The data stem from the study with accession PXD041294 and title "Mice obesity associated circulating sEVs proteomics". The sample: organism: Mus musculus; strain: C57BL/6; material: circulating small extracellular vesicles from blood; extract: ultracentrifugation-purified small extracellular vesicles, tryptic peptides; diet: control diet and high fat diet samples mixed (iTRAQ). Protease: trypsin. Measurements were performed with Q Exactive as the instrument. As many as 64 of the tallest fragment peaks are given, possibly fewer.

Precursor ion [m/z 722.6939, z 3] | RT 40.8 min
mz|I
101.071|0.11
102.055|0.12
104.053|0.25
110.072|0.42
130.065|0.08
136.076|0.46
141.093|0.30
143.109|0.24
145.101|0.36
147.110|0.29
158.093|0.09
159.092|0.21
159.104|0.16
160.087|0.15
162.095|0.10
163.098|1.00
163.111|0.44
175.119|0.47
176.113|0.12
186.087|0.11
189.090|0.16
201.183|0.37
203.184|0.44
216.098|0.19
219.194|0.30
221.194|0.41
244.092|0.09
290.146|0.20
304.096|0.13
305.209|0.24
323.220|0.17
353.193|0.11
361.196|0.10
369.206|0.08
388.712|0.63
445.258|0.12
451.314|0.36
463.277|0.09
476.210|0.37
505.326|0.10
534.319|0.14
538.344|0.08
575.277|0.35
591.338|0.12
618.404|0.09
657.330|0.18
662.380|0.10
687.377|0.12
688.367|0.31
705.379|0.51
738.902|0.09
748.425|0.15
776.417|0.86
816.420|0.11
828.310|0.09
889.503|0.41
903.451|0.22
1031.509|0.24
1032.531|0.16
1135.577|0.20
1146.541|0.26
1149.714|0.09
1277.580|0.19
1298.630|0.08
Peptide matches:
  [+304.2054]-GTAGNALMDGASQLVGEN[+0.9840]R (0.99)
PTMs: an iTRAQ 8-plex tag on the N-terminus and deamidation on N18; Elemental formula: C81[13C]7H148N27[15N]O33S; Calculated monoisotopic mass: 2165.0690 Da; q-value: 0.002; Neutral mass: 2165.060 Da; Stretches of unproven order: G1-T2, G10-A11, G16-E17
Fragment ions: immonium Q 101.071, immonium E 102.055, immonium M 104.053, y1-NH3 158.093, y1 175.119, int. GAS 216.098, int. DGA 244.092, y2 290.146, int. MDG 304.096, b2 463.277, y4 476.210, b3 534.319, y5 575.277, b4 591.338, b5-H2O 687.377, y6 688.367, b5 705.379, a6 748.425, b6 776.417, y7 816.420, b7 889.503, y8 903.451, y10 1031.509, b9 1135.577, y11 1146.541, y12 1277.580